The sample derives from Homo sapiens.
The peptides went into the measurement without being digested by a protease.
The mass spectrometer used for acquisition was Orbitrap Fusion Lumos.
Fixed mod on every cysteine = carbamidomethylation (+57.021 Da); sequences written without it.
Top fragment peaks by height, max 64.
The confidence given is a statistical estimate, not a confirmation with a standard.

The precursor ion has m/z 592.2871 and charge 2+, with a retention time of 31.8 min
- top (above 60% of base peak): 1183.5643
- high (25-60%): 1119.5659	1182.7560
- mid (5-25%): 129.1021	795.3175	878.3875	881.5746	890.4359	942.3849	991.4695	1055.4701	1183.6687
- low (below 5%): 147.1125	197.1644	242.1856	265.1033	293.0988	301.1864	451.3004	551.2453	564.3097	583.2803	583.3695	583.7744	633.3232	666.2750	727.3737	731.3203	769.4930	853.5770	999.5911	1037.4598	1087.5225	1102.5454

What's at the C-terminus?
K, lysine.

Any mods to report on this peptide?
Yes - oxidation on M8.

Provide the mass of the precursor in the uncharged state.
1182.560 Da, the result of (m/z minus 1.00728) times 2.

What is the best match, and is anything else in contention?
KLFEDGEM(ox)AK (99%)

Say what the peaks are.
147.1125 y1 | 551.2453 y5 | 666.2750 y6 | 795.3175 y7 | 942.3849 y8 | 1055.4701 y9 | 242.1856 b2 | 633.3232 b5 | 1037.4598 b9 | 129.1021 y1-H2O | 301.1864 y3-CH4SO | 731.3203 y7-CH4SO | 878.3875 y8-CH4SO | 991.4695 y9-CH4SO | 583.2803 parent-H2O++ | 583.7744 parent-NH3++ | 1183.5643 parent

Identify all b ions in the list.
b2, b5 and b9.

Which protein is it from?
Diacylglycerol kinase alpha (DGKA, P23743), residues 32 to 41.